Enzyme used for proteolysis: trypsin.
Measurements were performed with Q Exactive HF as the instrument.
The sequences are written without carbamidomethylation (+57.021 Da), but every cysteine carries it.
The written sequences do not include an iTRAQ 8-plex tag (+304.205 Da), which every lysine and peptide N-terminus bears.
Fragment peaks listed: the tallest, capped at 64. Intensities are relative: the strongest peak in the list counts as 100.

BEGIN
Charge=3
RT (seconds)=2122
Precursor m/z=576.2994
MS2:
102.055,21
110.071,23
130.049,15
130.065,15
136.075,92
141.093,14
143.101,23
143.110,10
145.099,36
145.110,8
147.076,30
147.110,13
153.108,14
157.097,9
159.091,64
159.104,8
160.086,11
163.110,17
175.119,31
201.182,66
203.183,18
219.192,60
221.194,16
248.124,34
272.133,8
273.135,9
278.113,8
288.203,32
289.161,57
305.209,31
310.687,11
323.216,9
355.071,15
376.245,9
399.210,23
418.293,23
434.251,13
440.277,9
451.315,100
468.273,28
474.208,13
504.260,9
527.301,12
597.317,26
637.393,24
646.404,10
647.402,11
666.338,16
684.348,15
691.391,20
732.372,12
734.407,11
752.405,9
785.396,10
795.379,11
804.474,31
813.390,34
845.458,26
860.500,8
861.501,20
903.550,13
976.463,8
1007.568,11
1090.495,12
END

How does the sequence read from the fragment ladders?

In neutral form, the 3+ precursor at m/z 576.2994 has a mass of 1725.876 Da.

Start at 1.007 (a proton) and follow the b series from the N-terminus:
b1 468.273: +467.266 = Y with the terminal +304.21
b2 597.317: +129.044 = E
b3 684.348: +87.031 = S
b4 813.390: +129.042 = E
b5 976.463: +163.073 = Y
b6 1090.495: +114.032 = N
How far from the last b ion to MH+ minus water? 618.38 = a gap that fits K(+304.21) + W (order open)

That gives YESEYN[618.38 Da]; these steps do not settle the rest.

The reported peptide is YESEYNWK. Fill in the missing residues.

WK(+304.21) weighs 618.380, for the gap of 618.38.
Total: 1725.882 Da calculated, 1725.876 Da from the precursor.

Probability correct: 0.99
Ions assigned:
m/z 451.315: y1
m/z 136.075: imm(Y)
m/z 159.091: imm(W)
m/z 813.390: b4
m/z 305.209: whole tag
m/z 468.273: b1
m/z 597.317: b2
m/z 637.393: y2
m/z 102.055: imm(E)
m/z 666.338: b3-H2O
m/z 684.348: b3
m/z 1090.495: b6
m/z 795.379: b4-H2O
m/z 310.687: y2-NH3^2+
m/z 734.407: y3-NH3
m/z 785.396: a4
m/z 440.277: a1
m/z 976.463: b5